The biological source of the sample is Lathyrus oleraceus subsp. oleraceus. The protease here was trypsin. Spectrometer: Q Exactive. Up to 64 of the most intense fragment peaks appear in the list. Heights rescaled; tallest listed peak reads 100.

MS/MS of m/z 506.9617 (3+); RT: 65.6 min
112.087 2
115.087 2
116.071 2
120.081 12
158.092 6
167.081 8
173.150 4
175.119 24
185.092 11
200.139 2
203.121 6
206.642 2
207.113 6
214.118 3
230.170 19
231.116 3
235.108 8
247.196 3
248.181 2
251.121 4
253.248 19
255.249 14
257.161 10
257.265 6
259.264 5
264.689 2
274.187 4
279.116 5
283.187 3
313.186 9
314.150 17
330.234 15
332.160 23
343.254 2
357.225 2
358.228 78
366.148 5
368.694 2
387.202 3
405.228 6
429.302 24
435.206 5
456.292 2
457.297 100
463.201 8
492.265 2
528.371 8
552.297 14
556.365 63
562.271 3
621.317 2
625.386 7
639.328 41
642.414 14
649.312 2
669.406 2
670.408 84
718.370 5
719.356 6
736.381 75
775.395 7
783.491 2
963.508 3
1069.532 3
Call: [+229.1629]-QVVNIPSFMVR, 99%
Modified residues: a TMT 6/10/11-plex tag on the N-terminus
Formula: C66[13C]4H116N17[15N]O17S
Precursor error: +2.7 ppm
Bonds covered: 10 of 10
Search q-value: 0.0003
Observed mass: 1517.863 Da
Explained peaks: imm R-NH3 at 112.087 | imm F at 120.081 | y1-NH3 at 158.092 | PS-H2O internal at 167.081 | y1 at 175.119 | PS internal at 185.092 | MV-CO internal at 203.121 | SF-CO internal at 207.113 | VN internal at 214.118 | intact tag at 230.170 | MV internal at 231.116 | SF internal at 235.108 | FM-CO internal at 251.121 | y2-NH3 at 257.161 | y2 at 274.187 | FM internal at 279.116 | VVN internal at 313.186 | PSF-H2O internal at 314.150 | a1 at 330.234 | PSF internal at 332.160 | b1 at 358.228 | SFM internal at 366.148 | y6 2+ at 368.694 | y3 at 405.228 | a2 at 429.302 | b2 at 457.297 | PSFM internal at 463.201 | a3 at 528.371 | y4 at 552.297 | b3 at 556.365 | PSFMV internal at 562.271 | y5-H2O at 621.317 | y5 at 639.328 | a4 at 642.414 | b4 at 670.408 | y6-H2O at 718.370 | y6-NH3 at 719.356 | y6 at 736.381 | b5 at 783.491 | y8 at 963.508